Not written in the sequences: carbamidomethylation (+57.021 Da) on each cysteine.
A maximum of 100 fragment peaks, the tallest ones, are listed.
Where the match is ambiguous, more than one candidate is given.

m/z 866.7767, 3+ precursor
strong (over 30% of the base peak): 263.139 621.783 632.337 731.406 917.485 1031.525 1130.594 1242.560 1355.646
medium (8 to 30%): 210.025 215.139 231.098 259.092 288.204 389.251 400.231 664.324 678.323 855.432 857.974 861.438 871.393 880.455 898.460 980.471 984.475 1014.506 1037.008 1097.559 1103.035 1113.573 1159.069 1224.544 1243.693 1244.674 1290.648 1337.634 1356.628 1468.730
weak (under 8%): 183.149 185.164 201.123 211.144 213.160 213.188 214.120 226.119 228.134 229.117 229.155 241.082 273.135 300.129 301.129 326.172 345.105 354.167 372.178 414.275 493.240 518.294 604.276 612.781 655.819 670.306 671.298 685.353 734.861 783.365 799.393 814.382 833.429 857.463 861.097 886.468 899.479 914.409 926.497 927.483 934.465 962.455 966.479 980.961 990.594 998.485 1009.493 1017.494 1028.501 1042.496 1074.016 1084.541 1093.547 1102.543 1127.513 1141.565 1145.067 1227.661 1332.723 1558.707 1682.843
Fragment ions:
y(2) +LR	288.20
y(3) +T	389.25
y(4) +E	518.29
y(5) +N	632.34
y(6) +V	731.41
y(7) +W	917.49
y(8) +N	1031.53
y(9) +V	1130.59
y(10) +I	1243.69
b(2) +EE	259.09
b(3) +I	372.18
b(7)	671.30
b(8) +K	799.39
b(9) +V	898.46
b(12) +NDD	1242.56
b(12)^2	621.78
b(13) +I	1355.65
b(13)^2	678.32
b(14) +I	1468.73
b(14)^2	734.86
b(17)^2 +VNW	934.47
y(7)-H2O	899.48
y(8)-NH3	1014.51
y(9)-NH3	1113.57
y(14)-H2O	1682.84
b(2)-H2O	241.08
b(3)-H2O	354.17
b(9)-H2O	880.46
b(12)-H2O	1224.54
b(12)-H2O^2	612.78
b(13)-H2O	1337.63
a(2)	231.10
p-NH3^3	861.10
internal-IV-CO	185.16
internal-DI-CO	201.12
internal-IV	213.16
internal-VN	214.12
internal-TL	215.14
internal-IGG	228.13
internal-DI	229.12
internal-NW-CO	273.14
internal-GGGQ	300.13
internal-NW	301.13
internal-NDD	345.11
p-NH3^3 iso1	861.44
Proposed peptide: EEIGGGQKVNDDIIVNWVNETLR (0.99)
Modified residues: none
Formula: C112H180N32O39
Calculated monoisotopic mass: 2597.3085 Da
Precursor mass error: -0.1 ppm
Cleavages seen: 15 of 22
Protein: Plastin-2 (LCP1, P13796)
Taxon: Homo sapiens
Order not fixed by the main ion series: G4-Q7, N10-D12, L22-R23

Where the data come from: The sample derives from Homo sapiens. Proteomic comparison of early stage (IA/IB) lung adenocarcinoma tumor tissue with matched adjacent non-malignant lung tissue from current or former smokers, 38 paired samples. Each sample was analysed in triplicate LC-MS/MS runs in randomized blocks; proteins were related to clinicopathological variables and survival. Conditions of this sample: material: lung tissue; clinical group: lung adenocarcinoma tumor; method: nanoLC-MS/MS, Q Exactive Plus, data-dependent, label-free. Which fragmentation method? HCD.